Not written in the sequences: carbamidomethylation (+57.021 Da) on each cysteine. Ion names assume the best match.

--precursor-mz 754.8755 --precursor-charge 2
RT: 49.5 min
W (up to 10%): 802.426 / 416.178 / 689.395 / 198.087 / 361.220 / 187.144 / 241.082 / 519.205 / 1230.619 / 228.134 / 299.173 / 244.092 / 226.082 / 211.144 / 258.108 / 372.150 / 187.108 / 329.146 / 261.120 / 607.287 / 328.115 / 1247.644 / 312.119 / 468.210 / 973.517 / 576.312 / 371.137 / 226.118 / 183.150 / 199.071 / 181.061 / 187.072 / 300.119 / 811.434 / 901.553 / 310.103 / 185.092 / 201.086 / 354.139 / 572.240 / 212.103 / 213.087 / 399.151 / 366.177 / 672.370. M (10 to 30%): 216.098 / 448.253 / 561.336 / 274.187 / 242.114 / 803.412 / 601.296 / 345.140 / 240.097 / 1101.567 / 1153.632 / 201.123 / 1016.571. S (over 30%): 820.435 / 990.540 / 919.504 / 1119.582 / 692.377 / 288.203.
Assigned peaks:
820.435 → y(7)
990.540 → y(9)
919.504 → y(8)
1119.582 → y(10)
692.377 → y(6)
216.098 → internal-SQ
448.253 → y(4)
561.336 → y(5)
274.187 → y(2)
803.412 → y(7)-NH3
345.140 → internal-SQE
240.097 → internal-QE-H2O
1101.567 → y(10)-H2O
201.123 → internal-LS
802.426 → y(7)-H2O
416.178 → internal-SQEA
198.087 → internal-SQ-H2O
361.220 → y(3)
519.205 → b(5)
1230.619 → y(11)-NH3
228.134 → internal-VQ
299.173 → internal-AVQ
244.092 → b(3)-H2O
258.108 → internal-QE
372.150 → b(4)-H2O
187.108 → internal-SV
329.146 → internal-QEA
1247.644 → y(11)
973.517 → y(9)-NH3
201.086 → internal-EA
Candidate: SSSQEAVQMLSSVR
Reliability: 0.99
Alternative assignments: none in contention
Modifications: none; Calculated mass: 1507.7301 Da; Precursor error: +4.2 ppm; Matched intensity: 69%; Bond coverage: 10 of 13; Protein: Tetratricopeptide repeat protein 27 (TTC27, Q6P3X3); Location: 779-792; Observed mass: 1507.736 Da; Order taken from the database: V13-R14

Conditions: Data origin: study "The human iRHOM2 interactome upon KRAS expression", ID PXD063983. The sample analysed here came from Homo sapiens. Sample conditions: material: cells (anti-HA immunoprecipitate); genotype: HA-iRhom2 wild type; treatment: KRAS G12V expression; medium: DMEM high glucose with 10% FBS; extract: anti-HA pull-down, on-bead tryptic digest. The proteins had been digested by trypsin. Run on Q Exactive, fragmented with HCD.